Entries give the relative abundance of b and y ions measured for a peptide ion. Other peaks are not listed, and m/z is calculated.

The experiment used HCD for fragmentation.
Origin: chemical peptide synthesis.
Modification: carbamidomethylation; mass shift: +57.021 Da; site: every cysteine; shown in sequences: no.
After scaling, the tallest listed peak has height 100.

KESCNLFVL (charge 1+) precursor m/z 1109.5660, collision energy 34
231.170=2 y2
258.145=22 b2
345.177=16 b3
505.208=28 b4
619.250=45 b5
732.334=95 b6
879.403=100 b7
978.471=71 b8

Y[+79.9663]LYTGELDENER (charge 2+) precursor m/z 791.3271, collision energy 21
175.119=3 y1
357.121=49 b2
418.204=10 y3
520.184=43 b3
547.247=12 y4
613.270=92 y10++
621.232=43 b4
662.274=32 y5
669.812=7 y11++
678.253=7 b5
775.358=36 y6
807.296=24 b6
904.401=14 y7
920.380=16 b7
961.422=94 y8
1035.407=10 b8
1062.470=100 y9
1164.450=3 b9
1225.533=40 y10
1407.535=3 b11

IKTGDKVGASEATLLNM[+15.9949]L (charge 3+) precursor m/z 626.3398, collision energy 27
132.102=18 y1
242.186=49 b2
258.145=3 b5++
279.137=64 y2
343.234=7 b3
393.180=37 y3
435.756=1 b9++
479.272=3 b10++
506.264=7 y4
515.282=7 b5
543.793=11 b11++
579.312=17 b12++
619.348=2 y5
629.836=61 b13++
643.377=6 b6
686.378=100 b14++
720.396=4 y6
742.446=6 b7
742.920=62 b15++
791.433=11 y7
799.467=2 b8
799.941=58 b16++
870.504=5 b9
873.459=13 b17++
957.536=3 b10
1086.579=4 b11
1157.616=3 b12
1258.664=5 b13
1371.748=3 b14

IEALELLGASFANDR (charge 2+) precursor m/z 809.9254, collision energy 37
175.119=37 y1
243.134=76 b2
290.146=3 y2
314.171=69 b3
404.189=4 y3
427.255=17 b4
475.226=7 y4
556.298=15 b5
622.294=7 y5
669.382=3 b6
709.326=23 y6
780.363=18 y7
837.385=100 y8
950.469=61 y9
1063.553=41 y10
1192.596=31 y11
1305.680=9 y12
1376.717=12 y13

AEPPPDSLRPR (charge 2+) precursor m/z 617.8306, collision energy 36
175.119=11 y1
201.087=6 b2
272.172=7 y2
314.698=12 y5++
372.212=1 y6++
420.738=20 y7++
428.273=1 y3
469.264=90 y8++
517.791=100 y9++
628.389=14 y5
743.416=2 y6
840.469=26 y7
937.521=19 y8
1034.574=5 y9

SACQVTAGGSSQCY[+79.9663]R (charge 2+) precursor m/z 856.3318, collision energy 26
319.107=13 b3
447.166=24 b4
546.234=29 b5
647.282=6 b6
697.282=5 y12++
718.319=5 b7
777.297=22 y13++
793.270=17 y5
880.302=8 y6
937.323=20 y7
994.345=91 y8
1065.382=41 y9
1166.430=100 y10
1265.498=28 y11

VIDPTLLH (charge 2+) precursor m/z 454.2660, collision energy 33
156.077=99 y1
213.160=41 b2
269.161=74 y2
290.676=29 y5++
328.187=15 b3
382.245=22 y3
483.293=18 y4
580.345=100 y5
695.372=58 y6
808.456=11 y7

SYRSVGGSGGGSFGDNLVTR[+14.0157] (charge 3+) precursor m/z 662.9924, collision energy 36
189.135=16 y1
290.182=20 y2
389.251=31 y3
407.204=6 b3
426.204=3 b9++
454.715=3 b10++
468.251=2 y8++
483.225=2 b11++
494.236=4 b4
502.335=15 y4
593.304=10 b5
616.378=33 y5
650.326=8 b6
707.347=13 b7
731.405=23 y6
788.426=100 y7
794.379=11 b8
851.401=13 b9
868.937=1 y18++
908.422=14 b10
935.495=31 y8
965.444=19 b11
1022.527=9 y9
1052.476=22 b12
1079.548=4 y10
1136.569=3 y11
1199.544=1 b13
1371.592=1 b15

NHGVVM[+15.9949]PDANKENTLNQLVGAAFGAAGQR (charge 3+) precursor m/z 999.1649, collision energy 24
252.109=45 b2
309.131=9 b3
408.199=27 b4
507.267=27 b5
559.295=18 y6
654.303=36 b6
706.363=27 y7
777.400=27 y8
818.891=9 b15++
848.437=18 y9
875.912=9 b16++
905.459=100 y10
939.942=18 b17++
996.484=45 b18++
1004.527=64 y11
1046.018=45 b19++
1074.529=9 b20++
1110.047=9 b21++
1117.611=27 y12
1145.566=9 b22++
1171.596=27 y23++
1245.114=9 y24++
1294.648=18 y25++
1359.713=18 y14
1372.693=27 y27++